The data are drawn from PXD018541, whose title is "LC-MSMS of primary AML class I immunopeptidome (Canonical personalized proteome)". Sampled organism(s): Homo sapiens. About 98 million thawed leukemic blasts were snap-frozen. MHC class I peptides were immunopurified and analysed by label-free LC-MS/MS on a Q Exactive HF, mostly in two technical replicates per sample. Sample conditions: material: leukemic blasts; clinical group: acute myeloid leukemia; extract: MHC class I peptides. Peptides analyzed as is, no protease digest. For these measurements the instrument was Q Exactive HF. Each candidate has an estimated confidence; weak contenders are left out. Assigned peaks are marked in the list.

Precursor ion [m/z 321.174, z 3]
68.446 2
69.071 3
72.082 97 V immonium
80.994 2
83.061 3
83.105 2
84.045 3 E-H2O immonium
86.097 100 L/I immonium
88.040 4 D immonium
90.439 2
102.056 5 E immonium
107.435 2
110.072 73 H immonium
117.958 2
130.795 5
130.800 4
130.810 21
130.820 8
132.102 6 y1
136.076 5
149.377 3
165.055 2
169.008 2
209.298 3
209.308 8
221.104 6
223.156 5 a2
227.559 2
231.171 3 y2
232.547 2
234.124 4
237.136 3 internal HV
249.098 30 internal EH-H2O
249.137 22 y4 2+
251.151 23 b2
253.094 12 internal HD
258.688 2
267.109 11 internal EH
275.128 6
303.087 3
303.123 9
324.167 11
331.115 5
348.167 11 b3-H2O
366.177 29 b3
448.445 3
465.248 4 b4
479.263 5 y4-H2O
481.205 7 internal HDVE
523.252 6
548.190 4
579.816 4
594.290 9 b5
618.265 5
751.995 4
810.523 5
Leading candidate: LHDVEHVL
Conf.: 0.99
Modified residues: none
Chemical formula: C43H68N12O13
Bonds covered: 6 of 7
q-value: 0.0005
Taxon: Homo sapiens
Observed mass: 960.500 Da
Order not fixed by the main ion series: L1-H2